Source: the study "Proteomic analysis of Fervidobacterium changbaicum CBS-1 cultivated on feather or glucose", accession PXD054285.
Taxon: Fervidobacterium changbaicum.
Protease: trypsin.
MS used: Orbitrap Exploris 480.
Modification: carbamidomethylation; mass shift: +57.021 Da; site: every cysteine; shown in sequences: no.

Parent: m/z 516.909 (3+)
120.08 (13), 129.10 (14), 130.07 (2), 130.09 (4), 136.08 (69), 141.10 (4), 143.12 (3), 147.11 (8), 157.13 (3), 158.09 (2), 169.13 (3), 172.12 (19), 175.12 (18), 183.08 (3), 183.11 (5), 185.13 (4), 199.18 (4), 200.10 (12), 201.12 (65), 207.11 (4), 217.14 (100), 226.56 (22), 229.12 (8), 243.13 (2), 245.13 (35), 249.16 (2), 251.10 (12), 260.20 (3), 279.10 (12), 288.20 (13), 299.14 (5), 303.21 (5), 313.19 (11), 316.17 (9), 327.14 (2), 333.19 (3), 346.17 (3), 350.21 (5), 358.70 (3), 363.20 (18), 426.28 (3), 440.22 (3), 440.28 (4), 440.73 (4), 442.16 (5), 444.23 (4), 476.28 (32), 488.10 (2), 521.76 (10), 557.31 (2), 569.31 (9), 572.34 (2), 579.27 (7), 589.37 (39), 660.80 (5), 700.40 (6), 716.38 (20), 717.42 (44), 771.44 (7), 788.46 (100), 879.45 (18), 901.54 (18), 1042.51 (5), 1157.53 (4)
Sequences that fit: {"DLYDYYFEHKR": 0.99}
Mods: none
Chemical formula: C73H97N17O21
Theoretical neutral mass: 1547.7045 Da
Cleavages seen: 9 of 10
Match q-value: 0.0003
Taxon: Fervidobacterium changbaicum
Order not shown by the fragments: D1-L2
Assigned peaks: Imm-F (120.08) | Imm-Y (136.08) | y1-NH3 (158.09) | y1 (175.12) | a2 (201.12) | b2 (229.12) | y2 (303.21) | y5²⁺ (358.70) | y3 (440.28) | int(YDY) (442.16) | y7²⁺ (521.76) | y4 (569.31) | y8²⁺ (579.27) | y9²⁺ (660.80) | y5 (716.38) | y6 (879.45) | y7 (1042.51) | y8 (1157.53)